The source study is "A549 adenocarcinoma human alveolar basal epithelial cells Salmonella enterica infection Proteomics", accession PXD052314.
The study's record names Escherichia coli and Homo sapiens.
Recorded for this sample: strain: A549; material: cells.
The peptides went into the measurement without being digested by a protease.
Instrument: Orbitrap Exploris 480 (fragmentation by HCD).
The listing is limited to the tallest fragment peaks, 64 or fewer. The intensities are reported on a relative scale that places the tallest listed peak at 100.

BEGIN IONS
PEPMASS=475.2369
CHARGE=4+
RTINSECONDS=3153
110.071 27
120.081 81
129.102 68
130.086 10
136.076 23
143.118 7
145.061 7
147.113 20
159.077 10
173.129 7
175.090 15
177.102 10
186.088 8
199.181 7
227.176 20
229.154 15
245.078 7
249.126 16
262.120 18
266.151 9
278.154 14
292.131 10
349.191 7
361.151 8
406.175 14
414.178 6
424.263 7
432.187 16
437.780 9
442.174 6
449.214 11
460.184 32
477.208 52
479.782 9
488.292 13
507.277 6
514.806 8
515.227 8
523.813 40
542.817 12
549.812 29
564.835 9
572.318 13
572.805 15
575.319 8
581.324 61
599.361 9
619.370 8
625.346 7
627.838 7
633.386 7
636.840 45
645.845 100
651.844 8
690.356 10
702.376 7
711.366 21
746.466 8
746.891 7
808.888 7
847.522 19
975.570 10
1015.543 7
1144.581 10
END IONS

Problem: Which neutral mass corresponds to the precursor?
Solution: Take the m/z, subtract 1.00728, multiply what remains by 4, and you get 1896.918 Da.

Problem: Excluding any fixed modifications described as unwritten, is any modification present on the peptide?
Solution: No.

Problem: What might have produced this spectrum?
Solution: SGFNAMEDAQTLRKAMK [confident, 99%]

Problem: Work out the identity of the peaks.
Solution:
147.113  y1+
278.154  y2+
349.191  y3+
633.386  y5+
746.466  y6+
847.522  y7+
424.263  y7++
975.570  y8+
488.292  y8++
523.813  y9++
581.324  y10++
645.845  y11++
711.366  y12++
746.891  y13++
145.061  b2+
292.131  b3+
406.175  b4+
477.208  b5+
129.102  y1-H2O+
130.086  y1-NH3+
479.782  y8-NH3++
514.806  y9-H2O++
572.318  y10-H2O++
572.805  y10-NH3++
636.840  y11-H2O++
460.184  b5-NH3+
449.214  a5+
186.088  int NA
245.078  int ED
262.120  int FN
120.081  imm(F)